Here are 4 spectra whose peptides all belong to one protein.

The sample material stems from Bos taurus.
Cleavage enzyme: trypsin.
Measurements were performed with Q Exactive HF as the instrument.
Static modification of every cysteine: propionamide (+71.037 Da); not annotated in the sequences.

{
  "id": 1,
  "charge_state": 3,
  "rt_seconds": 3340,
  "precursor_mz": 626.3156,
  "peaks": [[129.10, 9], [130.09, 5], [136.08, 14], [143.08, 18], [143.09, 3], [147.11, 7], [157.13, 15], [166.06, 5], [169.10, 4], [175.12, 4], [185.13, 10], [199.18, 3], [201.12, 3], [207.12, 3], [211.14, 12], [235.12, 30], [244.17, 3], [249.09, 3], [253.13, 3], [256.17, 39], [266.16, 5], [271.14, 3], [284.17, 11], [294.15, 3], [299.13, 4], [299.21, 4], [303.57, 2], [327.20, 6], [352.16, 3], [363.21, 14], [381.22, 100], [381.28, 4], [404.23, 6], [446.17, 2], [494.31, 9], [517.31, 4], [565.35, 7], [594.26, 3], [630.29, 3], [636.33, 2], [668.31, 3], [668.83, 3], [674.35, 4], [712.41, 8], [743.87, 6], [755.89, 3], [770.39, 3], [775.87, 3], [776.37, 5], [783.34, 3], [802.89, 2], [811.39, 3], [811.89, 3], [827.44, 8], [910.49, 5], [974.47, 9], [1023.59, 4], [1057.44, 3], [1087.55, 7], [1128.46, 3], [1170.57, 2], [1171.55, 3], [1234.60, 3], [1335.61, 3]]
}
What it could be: {"AALAGGTTM[+15.9949]IM[+15.9949]DFAIPHK": "99%"}
Explained peaks:
m/z 147.11: y1
m/z 284.17: y2
m/z 381.22: y3
m/z 494.31: y4
m/z 565.35: y5
m/z 712.41: y6
m/z 827.44: y7
m/z 974.47: y8
m/z 1087.55: y9
m/z 1234.60: y10
m/z 775.87: y14++
m/z 811.39: y15++
m/z 143.08: b2
m/z 256.17: b3
m/z 327.20: b4
m/z 129.10: y1-H2O
m/z 130.09: y1-NH3
m/z 266.16: y2-H2O
m/z 363.21: y3-H2O
m/z 743.87: y14-CH4SO++
m/z 299.21: a4
m/z 157.13: int. AL-CO
m/z 185.13: int. AL
m/z 207.12: int. PH-CO
m/z 211.14: int. IP
m/z 235.12: int. PH
m/z 249.09: int. TM[+15.9949]
m/z 776.37: y14++ iso1
m/z 811.89: y15++ iso1

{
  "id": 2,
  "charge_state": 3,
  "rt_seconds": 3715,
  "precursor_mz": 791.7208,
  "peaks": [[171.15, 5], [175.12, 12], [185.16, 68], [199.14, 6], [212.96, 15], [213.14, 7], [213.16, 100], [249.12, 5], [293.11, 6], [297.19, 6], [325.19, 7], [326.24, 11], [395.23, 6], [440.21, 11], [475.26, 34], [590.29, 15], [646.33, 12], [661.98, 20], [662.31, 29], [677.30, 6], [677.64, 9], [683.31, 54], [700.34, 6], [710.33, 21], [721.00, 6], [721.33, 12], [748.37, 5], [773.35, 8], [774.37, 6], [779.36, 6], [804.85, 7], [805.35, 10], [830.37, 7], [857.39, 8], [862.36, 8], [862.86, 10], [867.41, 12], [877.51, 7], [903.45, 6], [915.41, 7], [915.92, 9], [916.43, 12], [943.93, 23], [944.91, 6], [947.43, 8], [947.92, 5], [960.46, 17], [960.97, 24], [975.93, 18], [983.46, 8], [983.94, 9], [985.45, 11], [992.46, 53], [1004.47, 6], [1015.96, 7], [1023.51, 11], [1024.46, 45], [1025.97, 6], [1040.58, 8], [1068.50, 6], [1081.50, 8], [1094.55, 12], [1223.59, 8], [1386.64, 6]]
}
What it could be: {"LVLPGGIDTHTHM[+15.9949]QFPFM[+15.9949]GSR": "99%"}
Explained peaks:
m/z 175.12: y1
m/z 710.33: y6
m/z 857.39: y7
m/z 985.45: y8
m/z 804.85: y13++
m/z 862.36: y14++
m/z 947.43: y16++
m/z 975.93: y17++
m/z 1024.46: y18++
m/z 683.31: y18+++
m/z 721.00: y19+++
m/z 213.16: b2
m/z 326.24: b3
m/z 646.33: y6-CH4SO
m/z 677.30: y11-NH3++
m/z 830.37: y14-CH4SO++
m/z 943.93: y17-CH4SO++
m/z 992.46: y18-CH4SO++
m/z 1015.96: y18-NH3++
m/z 185.16: a2
m/z 325.19: int. LPGG
m/z 440.21: int. PGGID
m/z 721.33: y19+++ iso1
m/z 805.35: y13++ iso1
m/z 862.86: y14++ iso1

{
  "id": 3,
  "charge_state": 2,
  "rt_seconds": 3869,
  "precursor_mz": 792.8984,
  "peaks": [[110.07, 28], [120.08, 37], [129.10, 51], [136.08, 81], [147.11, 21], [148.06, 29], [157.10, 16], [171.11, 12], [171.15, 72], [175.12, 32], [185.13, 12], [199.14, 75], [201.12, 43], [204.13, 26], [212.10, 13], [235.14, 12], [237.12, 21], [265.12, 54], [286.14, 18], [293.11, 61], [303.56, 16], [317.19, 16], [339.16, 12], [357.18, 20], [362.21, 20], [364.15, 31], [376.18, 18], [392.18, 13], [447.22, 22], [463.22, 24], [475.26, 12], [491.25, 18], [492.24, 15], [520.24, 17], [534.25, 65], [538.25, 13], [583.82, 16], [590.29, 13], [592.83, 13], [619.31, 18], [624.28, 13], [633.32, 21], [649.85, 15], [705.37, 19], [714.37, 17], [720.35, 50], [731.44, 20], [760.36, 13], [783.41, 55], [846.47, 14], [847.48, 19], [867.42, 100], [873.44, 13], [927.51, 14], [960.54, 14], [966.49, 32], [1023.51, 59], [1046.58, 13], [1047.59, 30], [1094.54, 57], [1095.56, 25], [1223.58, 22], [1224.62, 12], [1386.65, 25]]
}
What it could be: {"VVYEAGVFSVSAGDGK": "99%"}
Explained peaks:
m/z 147.11: y1
m/z 204.13: y2
m/z 376.18: y4
m/z 447.22: y5
m/z 534.25: y6
m/z 633.32: y7
m/z 720.35: y8
m/z 867.42: y9
m/z 966.49: y10
m/z 1023.51: y11
m/z 1094.54: y12
m/z 1223.58: y13
m/z 1386.65: y14
m/z 199.14: b2
m/z 362.21: b3
m/z 491.25: b4
m/z 619.31: b6
m/z 129.10: y1-H2O
m/z 171.15: a2
m/z 157.10: int. GV
m/z 265.12: int. YE-CO
m/z 293.11: int. YE
m/z 357.18: int. EAGV
m/z 364.15: int. YEA
m/z 392.18: int. VYE
m/z 463.22: int. VYEA
m/z 120.08: F immonium
m/z 136.08: Y immonium

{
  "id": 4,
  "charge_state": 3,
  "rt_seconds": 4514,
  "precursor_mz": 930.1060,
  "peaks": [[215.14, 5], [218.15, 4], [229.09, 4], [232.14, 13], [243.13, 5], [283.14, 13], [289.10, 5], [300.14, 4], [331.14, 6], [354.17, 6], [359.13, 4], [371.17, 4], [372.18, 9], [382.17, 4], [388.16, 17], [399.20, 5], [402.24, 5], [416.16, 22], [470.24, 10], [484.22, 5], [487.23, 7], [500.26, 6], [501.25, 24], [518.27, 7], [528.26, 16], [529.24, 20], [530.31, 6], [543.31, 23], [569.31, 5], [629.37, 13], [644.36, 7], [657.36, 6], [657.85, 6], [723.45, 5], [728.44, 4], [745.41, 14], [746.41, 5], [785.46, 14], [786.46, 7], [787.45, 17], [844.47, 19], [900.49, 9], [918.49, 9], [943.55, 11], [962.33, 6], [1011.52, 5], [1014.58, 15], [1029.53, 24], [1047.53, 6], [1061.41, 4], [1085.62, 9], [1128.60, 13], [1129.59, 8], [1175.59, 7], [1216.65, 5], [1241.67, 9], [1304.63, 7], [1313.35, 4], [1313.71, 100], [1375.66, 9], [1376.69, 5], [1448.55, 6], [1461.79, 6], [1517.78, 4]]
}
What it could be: {"GGCVVNDDSSQEADVLVEDGVVQAVGR": "99%"}
Explained peaks:
m/z 232.14: y2
m/z 402.24: y4
m/z 530.31: y5
m/z 629.37: y6
m/z 728.44: y7
m/z 785.46: y8
m/z 900.49: y9
m/z 1029.53: y10
m/z 1128.60: y11
m/z 1241.67: y12
m/z 289.10: b3
m/z 388.16: b4
m/z 487.23: b5
m/z 1448.55: b14
m/z 1011.52: y10-H2O
Further peaks fit a co-eluting peptide: GIGNGFPMAAVVTTPDIAK/2 at m/z 929.99, with y2 218.15, b5 399.20, y5 543.31, y6 644.36, y7 745.41, y8 844.47, y9 943.55, y10 1014.58, y11 1085.62, y12 1216.65, y13 1313.71

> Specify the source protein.
Dihydropyrimidinase (DPYS, E1BFN6).

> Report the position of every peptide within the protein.
GGCVVNDDSSQEADVLVEDGVVQAVGR (48-74), LVLPGGIDTHTHMQFPFMGSR (95-115), AALAGGTTMIMDFAIPHK (126-143), VVYEAGVFSVSAGDGK (483-498).

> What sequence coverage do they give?
82 of 553 residues, which is 15%.